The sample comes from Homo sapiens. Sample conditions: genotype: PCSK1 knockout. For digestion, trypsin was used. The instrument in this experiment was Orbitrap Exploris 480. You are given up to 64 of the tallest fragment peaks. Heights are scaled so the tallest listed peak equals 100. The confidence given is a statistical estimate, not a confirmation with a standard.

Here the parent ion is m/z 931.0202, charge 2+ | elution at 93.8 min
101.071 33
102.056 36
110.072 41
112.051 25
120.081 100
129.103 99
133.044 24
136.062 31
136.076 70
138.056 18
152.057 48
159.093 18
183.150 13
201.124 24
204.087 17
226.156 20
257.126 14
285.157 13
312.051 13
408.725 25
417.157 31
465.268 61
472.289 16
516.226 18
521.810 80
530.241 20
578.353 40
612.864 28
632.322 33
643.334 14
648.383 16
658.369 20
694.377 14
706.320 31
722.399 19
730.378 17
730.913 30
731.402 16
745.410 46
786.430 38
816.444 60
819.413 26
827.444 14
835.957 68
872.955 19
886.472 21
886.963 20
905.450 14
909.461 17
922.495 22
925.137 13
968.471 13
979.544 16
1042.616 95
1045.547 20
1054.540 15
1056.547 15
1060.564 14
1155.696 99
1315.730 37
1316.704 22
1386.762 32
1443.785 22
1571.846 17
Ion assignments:
mz,ion
706.320,y7
819.413,y8
632.322,b6
745.410,b7
816.444,b8
465.268,b9++
1042.616,b10
521.810,b10++
1155.696,b11
578.353,b11++
1315.730,b12
658.369,b12++
1386.762,b13
1443.785,b14
722.399,b14++
1571.846,b15
786.430,b15++
835.957,b16++
516.226,b5-NH3
827.444,b16-NH3++
922.495,p-NH3++
201.124,internal VT
257.126,internal AGQ
285.157,internal GQV
417.157,internal C[+57.0215]AGQ
101.071,immonium Q
133.044,immonium C(cam)
Call: M[+15.9949]RSAAVLALLLC[+57.0215]AGQVTA, probability 0.99
Chemical formula: C79H141N23O24S2
Monoisotopic mass: 1859.9961 Da
Cleavages seen: 11 of 17
Source protein: Chromogranin-A (CHGA, P10645)
Observed mass: 1860.026 Da
Cleavage: one end was not made by the enzyme